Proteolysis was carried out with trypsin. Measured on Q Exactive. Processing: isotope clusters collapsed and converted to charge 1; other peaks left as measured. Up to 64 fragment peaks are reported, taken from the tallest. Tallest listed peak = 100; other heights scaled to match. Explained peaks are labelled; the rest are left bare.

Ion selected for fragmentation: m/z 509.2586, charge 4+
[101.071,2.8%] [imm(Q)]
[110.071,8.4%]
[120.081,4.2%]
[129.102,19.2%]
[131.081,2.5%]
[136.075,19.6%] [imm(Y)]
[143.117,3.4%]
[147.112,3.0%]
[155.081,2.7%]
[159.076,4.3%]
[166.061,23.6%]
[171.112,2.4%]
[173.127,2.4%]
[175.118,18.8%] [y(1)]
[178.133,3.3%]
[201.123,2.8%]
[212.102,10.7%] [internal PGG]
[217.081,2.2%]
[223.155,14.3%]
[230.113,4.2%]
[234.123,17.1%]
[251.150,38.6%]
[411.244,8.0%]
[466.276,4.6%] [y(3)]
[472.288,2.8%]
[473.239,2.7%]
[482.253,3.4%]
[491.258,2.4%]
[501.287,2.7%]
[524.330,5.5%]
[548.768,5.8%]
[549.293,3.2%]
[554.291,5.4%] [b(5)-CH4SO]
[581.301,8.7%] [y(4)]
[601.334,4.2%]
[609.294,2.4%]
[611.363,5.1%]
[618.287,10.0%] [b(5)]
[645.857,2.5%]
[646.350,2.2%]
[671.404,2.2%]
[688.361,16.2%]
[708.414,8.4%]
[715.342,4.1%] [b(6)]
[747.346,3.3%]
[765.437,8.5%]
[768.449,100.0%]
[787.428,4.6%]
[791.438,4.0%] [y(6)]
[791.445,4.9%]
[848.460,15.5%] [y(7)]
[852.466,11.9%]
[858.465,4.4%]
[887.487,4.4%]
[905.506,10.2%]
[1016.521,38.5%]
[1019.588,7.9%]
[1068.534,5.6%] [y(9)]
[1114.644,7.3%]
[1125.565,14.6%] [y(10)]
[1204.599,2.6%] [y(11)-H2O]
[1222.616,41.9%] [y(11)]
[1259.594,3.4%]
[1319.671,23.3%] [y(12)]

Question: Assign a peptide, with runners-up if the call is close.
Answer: VKQDM(+15.99)PPPGGYGPIDYKR
Conf.: high, 99%
Competing matches: -

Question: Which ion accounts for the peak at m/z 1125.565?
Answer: m/z 1125.565 is assigned as y(10), that is, the last 10 residues (GGYGPIDYKR), charge 1+.

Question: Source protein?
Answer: NADH dehydrogenase [ubiquinone] 1 alpha subcomplex subunit 13 (NDUFA13, Q9P0J0), residues 6 to 23.

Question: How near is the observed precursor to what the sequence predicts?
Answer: The error is +0.6 ppm relative to the theoretical m/z of 509.2583.